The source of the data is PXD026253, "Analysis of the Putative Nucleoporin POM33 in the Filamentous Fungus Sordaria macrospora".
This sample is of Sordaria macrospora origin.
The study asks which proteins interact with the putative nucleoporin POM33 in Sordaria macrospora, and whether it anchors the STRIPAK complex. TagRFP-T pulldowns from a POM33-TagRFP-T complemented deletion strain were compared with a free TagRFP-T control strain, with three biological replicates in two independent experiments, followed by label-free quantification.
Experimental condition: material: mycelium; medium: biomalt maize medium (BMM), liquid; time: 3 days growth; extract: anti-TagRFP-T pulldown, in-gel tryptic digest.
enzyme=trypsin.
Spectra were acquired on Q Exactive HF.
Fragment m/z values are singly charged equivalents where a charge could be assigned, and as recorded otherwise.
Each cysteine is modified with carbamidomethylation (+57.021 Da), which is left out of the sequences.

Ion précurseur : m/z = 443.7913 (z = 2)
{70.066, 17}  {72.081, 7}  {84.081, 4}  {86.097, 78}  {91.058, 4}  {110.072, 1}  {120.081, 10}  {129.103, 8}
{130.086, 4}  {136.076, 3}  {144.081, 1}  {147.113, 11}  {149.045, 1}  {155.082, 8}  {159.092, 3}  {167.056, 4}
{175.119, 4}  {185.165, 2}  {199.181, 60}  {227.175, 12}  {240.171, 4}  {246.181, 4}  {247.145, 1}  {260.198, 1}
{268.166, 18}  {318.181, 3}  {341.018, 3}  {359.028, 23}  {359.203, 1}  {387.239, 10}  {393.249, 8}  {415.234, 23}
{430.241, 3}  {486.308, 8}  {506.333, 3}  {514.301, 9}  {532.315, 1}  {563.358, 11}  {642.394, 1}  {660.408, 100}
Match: IIPGIFVK, probability 0.99
PTMs: none; Calculated monoisotopic mass: 885.5688 Da; Precursor mass error: -0.8 ppm; Explained intensity: 84%; Cleavages seen: 6 of 7; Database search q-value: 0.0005; Species: Sordaria macrospora; Residues the ladder does not order: none
Ion assignments:
- 147.113: y1 +K
- 246.181: y2 +V
- 393.249: y3 +F
- 506.333: y4 +I
- 563.358: y5 +G
- 660.408: y6 +P
- 227.175: b2 +II
- 129.103: y1-H2O
- 130.086: y1-NH3
- 199.181: a2
- 155.082: int(PG)
- 247.145: int(FV)
- 268.166: int(IPG)
- 318.181: int(GIF)
- 415.234: int(PGIF)
- 514.301: int(PGIFV)
- 70.066: imm(P)
- 72.081: imm(V)
- 84.081: imm(K-NH3)
- 86.097: imm(L/I)
- 120.081: imm(F)